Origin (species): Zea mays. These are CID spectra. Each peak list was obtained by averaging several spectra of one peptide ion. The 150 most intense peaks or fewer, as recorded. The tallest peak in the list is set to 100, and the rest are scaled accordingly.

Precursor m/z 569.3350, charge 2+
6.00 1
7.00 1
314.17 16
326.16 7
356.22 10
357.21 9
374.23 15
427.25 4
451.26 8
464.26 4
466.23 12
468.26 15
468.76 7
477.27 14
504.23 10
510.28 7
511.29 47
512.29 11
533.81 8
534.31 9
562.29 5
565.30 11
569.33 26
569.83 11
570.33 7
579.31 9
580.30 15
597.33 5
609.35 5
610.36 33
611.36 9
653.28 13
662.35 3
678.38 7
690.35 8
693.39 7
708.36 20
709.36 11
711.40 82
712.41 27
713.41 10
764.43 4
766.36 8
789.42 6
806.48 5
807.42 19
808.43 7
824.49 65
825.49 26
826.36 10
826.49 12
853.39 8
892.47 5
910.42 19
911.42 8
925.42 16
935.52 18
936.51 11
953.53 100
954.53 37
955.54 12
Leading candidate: AIELTVHQVK
Estimated confidence: 0.99
Runners-up: n/a
Molecular formula: C51H88N14O15
Calculated monoisotopic mass: 1136.6554 Da
Backbone bonds with an ion: 8 of 9
Fragment annotation:
y3 +QVK	374.23
y4 +H	511.29
y5 +V	610.36
y6 +T	711.40
y7 +L	824.49
y8 +E	953.53
y8(2+)	477.27
y9(2+) +I	533.81
b3 +AIE	314.17
b4 +L	427.25
b7 +TVH	764.43
b8 +Q	892.47
y3-NH3	357.21
y6-H2O	693.39
y7-H2O	806.48
y8-H2O	935.52
y8-H2O(2+)	468.26
b5-H2O	510.28
b6-H2O	609.35
precursor(2+)	569.33
int. IEL	356.22
int. LTVH	451.26
int. VHQV	464.26
int. TVHQ	466.23
y8-H2O(2+) M+1	468.76
y4 M+1	512.29
y9(2+) M+1	534.31
precursor(2+) M+1	569.83
precursor(2+) M+2	570.33
y5 M+1	611.36
y6 M+1	712.41
y6 M+2	713.41
y7 M+1	825.49
y7 M+2	826.49
y8-H2O M+1	936.51
y8 M+1	954.53
y8 M+2	955.54